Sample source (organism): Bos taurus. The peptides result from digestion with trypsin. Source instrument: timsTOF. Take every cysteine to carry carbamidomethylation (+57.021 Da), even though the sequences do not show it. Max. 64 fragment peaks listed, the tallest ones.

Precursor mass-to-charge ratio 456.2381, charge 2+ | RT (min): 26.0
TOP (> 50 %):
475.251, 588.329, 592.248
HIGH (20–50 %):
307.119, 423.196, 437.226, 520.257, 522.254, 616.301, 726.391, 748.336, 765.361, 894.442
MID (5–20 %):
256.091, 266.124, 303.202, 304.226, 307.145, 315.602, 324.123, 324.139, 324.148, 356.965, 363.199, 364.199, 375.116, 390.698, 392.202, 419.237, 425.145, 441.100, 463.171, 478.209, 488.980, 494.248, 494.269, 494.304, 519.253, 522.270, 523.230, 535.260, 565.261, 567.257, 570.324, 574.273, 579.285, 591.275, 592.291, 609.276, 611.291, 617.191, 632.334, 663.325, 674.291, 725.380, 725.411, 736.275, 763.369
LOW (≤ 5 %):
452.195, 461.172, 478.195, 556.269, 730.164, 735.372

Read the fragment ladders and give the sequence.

With a charge of 2+, the precursor at m/z 456.2381 amounts to 910.462 Da as a neutral molecule.

y-ion series, C-terminus onward, starting at 19.018 (water plus a proton):
y ion 303.202: +284.184 = possibly K + R
y ion 475.251: +172.049 = possibly D + G
y ion 588.329: +113.078 = L/I
y ion 725.380: +137.051 = H
Spacing between the final y ion and MH+: 186.09 = W

The b series goes from the N-terminus, and its starting value is a proton (1.007):
b2 324.148: +323.141 = possibly H + W
b3 437.226: +113.078 = L/I
b4 494.248: +57.022 = G
b5 609.276: +115.028 = D
b ion 765.361: +156.085 = possibly R, or G + V
Subtract the last b ion from the whole peptide (MH+, less water): 128.10 = K

Reading, N- to C-terminus: WHLGD{156.085}K (unresolved stretches are given as masses). L is written for L/I.

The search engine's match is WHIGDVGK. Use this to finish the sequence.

156.085 Da is VG, whose residues add up to 156.090.
The whole peptide comes to 910.466 Da, against 910.462 measured.

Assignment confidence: high
Assignments: 303.20 [y3], 324.15 [b2], 363.20 [y7^2+], 423.20 [internal HIGD], 437.23 [b3], 475.25 [y5], 494.25 [b4], 570.32 [y6-H2O], 588.33 [y6], 591.28 [b5-H2O], 609.28 [b5], 725.38 [y7], 765.36 [b7]